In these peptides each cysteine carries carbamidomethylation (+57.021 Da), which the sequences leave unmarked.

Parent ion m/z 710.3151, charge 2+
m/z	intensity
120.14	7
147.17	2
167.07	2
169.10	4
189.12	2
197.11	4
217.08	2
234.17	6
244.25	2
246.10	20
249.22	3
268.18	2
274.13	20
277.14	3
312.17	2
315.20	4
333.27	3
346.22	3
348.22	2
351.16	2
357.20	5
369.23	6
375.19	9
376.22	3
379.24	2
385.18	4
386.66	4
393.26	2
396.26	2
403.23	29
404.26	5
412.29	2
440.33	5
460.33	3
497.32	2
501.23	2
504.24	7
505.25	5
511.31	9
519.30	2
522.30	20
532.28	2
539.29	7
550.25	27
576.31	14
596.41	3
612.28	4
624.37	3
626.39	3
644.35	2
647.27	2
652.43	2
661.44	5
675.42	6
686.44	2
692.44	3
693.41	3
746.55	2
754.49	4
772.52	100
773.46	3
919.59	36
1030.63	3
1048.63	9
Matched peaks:
- 120.14: imm. F
- 147.17: y1
- 197.11: a2
- 217.08: y2-NH3
- 234.17: y2
- 274.13: b3-H3PO4
- 315.20: y3-H2O
- 333.27: y3
- 403.23: b4-H3PO4
- 404.26: y4
- 460.33: y9++
- 519.30: y5
- 550.25: b5-H3PO4
- 576.31: y6
- 647.27: b6-H3PO4
- 675.42: y7
- 754.49: y8-H2O
- 772.52: y8
- 773.46: y8 isotope
- 919.59: y9
- 1030.63: y10-H2O
- 1048.63: y10
Hits: {"GS(ph)FEFPVGDAVSK": "99%"}
PTMs: phosphorylation on S2
Calculated mass: 1418.6119 Da
Precursor error: +2.6 ppm
Explained intensity: 62%
Backbone bonds with an ion: 10 of 12
Measured neutral mass: 1418.616 Da
Residues whose order the peaks leave open: G1-F3

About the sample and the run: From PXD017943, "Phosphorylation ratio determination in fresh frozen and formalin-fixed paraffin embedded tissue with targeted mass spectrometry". Organism of origin: Homo sapiens. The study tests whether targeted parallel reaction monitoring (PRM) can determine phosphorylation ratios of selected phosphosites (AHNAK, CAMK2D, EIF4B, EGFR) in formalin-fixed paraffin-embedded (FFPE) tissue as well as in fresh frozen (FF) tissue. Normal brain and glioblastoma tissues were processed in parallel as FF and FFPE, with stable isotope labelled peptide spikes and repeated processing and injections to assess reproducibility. Conditions of this sample: material: fresh frozen brain tissue; clinical group: glioblastoma multiforme. Source instrument: Orbitrap Fusion Lumos. Fragment masses are of low resolution, good to about 0.5 m/z.